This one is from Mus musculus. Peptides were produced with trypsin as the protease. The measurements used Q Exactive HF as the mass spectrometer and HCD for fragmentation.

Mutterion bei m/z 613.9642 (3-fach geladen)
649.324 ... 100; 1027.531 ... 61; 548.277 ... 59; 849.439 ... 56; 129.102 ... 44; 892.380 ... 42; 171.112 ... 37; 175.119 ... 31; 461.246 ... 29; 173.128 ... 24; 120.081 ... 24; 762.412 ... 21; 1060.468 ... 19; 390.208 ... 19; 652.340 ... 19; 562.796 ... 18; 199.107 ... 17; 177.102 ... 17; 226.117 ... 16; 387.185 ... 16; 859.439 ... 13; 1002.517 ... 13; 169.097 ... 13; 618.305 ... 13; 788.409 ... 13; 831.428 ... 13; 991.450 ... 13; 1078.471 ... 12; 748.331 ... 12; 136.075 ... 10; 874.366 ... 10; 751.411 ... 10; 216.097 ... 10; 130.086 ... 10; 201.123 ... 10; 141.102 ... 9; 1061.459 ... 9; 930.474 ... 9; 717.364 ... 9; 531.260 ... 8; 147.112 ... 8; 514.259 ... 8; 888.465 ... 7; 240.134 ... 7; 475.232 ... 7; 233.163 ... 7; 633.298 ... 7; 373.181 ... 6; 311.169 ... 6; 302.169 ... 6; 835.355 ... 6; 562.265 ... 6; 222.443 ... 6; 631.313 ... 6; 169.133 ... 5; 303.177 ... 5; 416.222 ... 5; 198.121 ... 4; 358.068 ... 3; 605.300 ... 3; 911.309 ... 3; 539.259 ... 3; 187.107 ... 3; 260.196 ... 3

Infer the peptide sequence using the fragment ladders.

From precursor m/z 613.9642 and charge 3+, the neutral mass comes to 1838.871 Da.

Here is the y series, read from the C-terminus and starting from water plus a proton (19.018):
y1 175.119: +156.101 = R
y2 303.177: +128.058 = Q
y3 390.208: +87.031 = S
y4 461.246: +71.038 = A
y5 548.277: +87.031 = S
y6 649.324: +101.047 = T
y7 762.412: +113.088 = L/I
y8 849.439: +87.027 = S
From the last y ion to the intact peptide (MH+): 990.44 = unidentified residues

Reading the b ions from the N-terminus, with a proton (1.007) as the start:
b(n) 475.232: +474.225 = unidentified residues
b(n) 562.265: +87.033 = S
b(n) 633.298: +71.033 = A
b(n) 748.331: +115.033 = D
b(n) 835.355: +87.024 = S
b(n) 892.380: +57.025 = G
b(n) 991.450: +99.070 = V
b(n) 1078.471: +87.021 = S

From these steps alone: [474.225]SADSGVSLTSASQR. L is written for L/I.

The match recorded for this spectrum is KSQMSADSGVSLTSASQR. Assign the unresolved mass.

The gap of 474.225 is KSQM, calculated 474.226.
Total: 1838.879 Da calculated, 1838.871 Da from the precursor.

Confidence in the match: near certain, 99%
Fragment assignments:
- y1, 175.12
- y2, 303.18
- y3, 390.21
- y4, 461.25
- y5, 548.28
- y6, 649.32
- y7, 762.41
- y8, 849.44
- b4, 475.23
- b5, 562.27
- b6, 633.30
- b7, 748.33
- b8, 835.36
- b9, 892.38
- b10, 991.45
- b11, 1078.47
- y3-NH3, 373.18
- y6-H2O, 631.31
- y8-H2O, 831.43
- y8-H2O++, 416.22
- b2-H2O, 198.12
- b2-NH3, 199.11
- b9-H2O, 874.37
- b11-H2O, 1060.47
- b11-NH3, 1061.46
- internal-VS-H2O, 169.10
- internal-SL-CO, 173.13
- internal-VS, 187.11
- internal-SL, 201.12
- internal-SQ, 216.10
- internal-SLT, 302.17